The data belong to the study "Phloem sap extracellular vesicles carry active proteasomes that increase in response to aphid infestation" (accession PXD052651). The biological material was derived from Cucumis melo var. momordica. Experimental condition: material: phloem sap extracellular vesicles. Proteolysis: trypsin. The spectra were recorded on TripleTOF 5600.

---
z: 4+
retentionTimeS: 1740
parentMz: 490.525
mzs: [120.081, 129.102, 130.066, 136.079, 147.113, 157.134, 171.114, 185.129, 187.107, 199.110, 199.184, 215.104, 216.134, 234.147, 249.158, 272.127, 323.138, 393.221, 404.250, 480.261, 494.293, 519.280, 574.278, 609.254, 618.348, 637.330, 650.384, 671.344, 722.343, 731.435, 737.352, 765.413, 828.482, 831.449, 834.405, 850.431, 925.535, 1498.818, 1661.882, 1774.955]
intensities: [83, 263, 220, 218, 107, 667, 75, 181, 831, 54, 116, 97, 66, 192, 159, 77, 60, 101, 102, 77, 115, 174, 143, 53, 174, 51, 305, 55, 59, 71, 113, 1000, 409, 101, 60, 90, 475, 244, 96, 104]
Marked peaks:
129.102 → y1-H2O
147.113 → y1
157.134 → a2
171.114 → internal-GL
185.129 → b2
187.107 → internal-VD-CO
215.104 → internal-VD
216.134 → y2-H2O
234.147 → y2
272.127 → internal-VDG
404.250 → y4
519.280 → y5
618.348 → y6
731.435 → y7
828.482 → y8
831.449 → y15++
925.535 → y9
1498.818 → y14
1661.882 → y15
1774.955 → y16
Putative peptide: ALIYSKDDKPPLVDGLSK
Estimated confidence: 99%
Modified residues: none
Intensity explained: 59%
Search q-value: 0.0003
Protein match: Protein SIEVE ELEMENT OCCLUSION B (E6C27_scaffold501G001880, A0A5A7V141)
Position in protein: 320-337
Order not shown by the fragments: A1-L2, S5-K9, G15-L16